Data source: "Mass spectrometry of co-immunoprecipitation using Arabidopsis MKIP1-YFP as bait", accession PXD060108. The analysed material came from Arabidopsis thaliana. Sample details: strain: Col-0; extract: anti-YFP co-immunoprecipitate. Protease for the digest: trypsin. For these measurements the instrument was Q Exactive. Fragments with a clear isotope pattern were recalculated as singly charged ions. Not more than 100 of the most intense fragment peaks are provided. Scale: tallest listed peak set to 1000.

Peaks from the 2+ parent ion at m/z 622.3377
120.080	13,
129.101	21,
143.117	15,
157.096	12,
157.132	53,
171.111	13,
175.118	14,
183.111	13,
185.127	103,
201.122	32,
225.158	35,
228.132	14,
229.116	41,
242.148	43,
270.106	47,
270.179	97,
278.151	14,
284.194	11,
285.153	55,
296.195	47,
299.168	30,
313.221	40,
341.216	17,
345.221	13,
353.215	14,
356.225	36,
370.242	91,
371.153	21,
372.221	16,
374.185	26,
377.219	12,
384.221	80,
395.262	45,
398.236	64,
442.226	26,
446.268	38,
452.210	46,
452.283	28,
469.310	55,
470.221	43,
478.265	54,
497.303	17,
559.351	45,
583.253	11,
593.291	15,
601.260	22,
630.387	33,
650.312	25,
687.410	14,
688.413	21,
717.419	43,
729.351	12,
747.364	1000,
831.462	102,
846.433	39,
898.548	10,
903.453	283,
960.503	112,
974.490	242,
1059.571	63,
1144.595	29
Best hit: VGIAGVPGDTVMK
Est. probability: 99%
Modifications: none; Molecular formula: C54H94N14O17S; Mass error: -2.7 ppm; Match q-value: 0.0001; Observed mass: 1242.661 Da; Stretches of unproven order: M12-K13
Annotation:
m/z 129.10: a2
m/z 143.12: GI-CO internal
m/z 157.10: b2
m/z 157.13: IA-CO internal
m/z 171.11: GI internal
m/z 183.11: TV-H2O internal
m/z 185.13: IA internal
m/z 201.12: TV internal
m/z 228.13: AGV internal
m/z 242.15: GIA internal
m/z 270.11: PGD internal
m/z 270.18: b3
m/z 278.15: y2
m/z 299.17: GIAG internal
m/z 313.22: a4
m/z 341.22: b4
m/z 370.24: a5
m/z 371.15: PGDT internal
m/z 374.19: y7²⁺
m/z 377.22: y3
m/z 398.24: b5
m/z 469.31: a6
m/z 470.22: PGDTV internal
m/z 478.27: y4
m/z 497.30: b6
m/z 593.29: y5
m/z 601.26: PGDTVM internal
m/z 650.31: y6
m/z 729.35: y7-H2O
m/z 747.36: y7
m/z 846.43: y8
m/z 903.45: y9
m/z 974.49: y10
m/z 1144.60: y12